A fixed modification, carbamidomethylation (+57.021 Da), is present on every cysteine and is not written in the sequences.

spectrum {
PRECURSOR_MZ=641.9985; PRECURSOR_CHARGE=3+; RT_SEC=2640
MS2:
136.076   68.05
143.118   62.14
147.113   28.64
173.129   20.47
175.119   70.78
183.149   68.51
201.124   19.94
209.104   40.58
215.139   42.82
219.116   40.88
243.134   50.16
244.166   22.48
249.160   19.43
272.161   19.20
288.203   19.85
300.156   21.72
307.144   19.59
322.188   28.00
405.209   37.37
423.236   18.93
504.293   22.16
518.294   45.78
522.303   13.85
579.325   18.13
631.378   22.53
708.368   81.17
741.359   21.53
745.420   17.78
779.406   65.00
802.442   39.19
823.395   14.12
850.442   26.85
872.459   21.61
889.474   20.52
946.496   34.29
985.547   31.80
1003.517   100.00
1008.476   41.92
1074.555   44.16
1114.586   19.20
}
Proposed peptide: AHLTVGQ(deam)AAAGGSGNLLTER
Confidence: 0.99
Molecular formula: C80H134N26O29 | Theoretical neutral mass: 1922.9810 Da | Error: -3.8 ppm | Share of listed intensity explained: 58% | Bonds covered: 17 of 19 | From protein: Plakophilin-2 (PKP2, Q99959) | Observed mass: 1922.974 Da | Residues whose order the peaks leave open: A1-H2, T18-E19
Ion assignments: y1 175.119 | y3 405.209 | y4 518.294 | y5 631.378 | y6 745.420 | y7 802.442 | y8 889.474 | y9 946.496 | y10 1003.517 | y11 1074.555 | b2 209.104 | b3 322.188 | b4 423.236 | b5 522.303 | b6 579.325 | b7 708.368 | b8 779.406 | b9 850.442 | b5-H2O 504.293 | internal TV-CO 173.129 | internal TV 201.124 | internal LT 215.139

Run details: Sample species: Homo sapiens. Recorded for this sample: clinical group: histologically normal; time: fetal; material: heart; extract: SDS-PAGE gel protein fractionation; method: gel fractionation, LTQ Orbitrap Velos; fraction: 01. The digest was prepared with trypsin. Peptides were fragmented with HCD.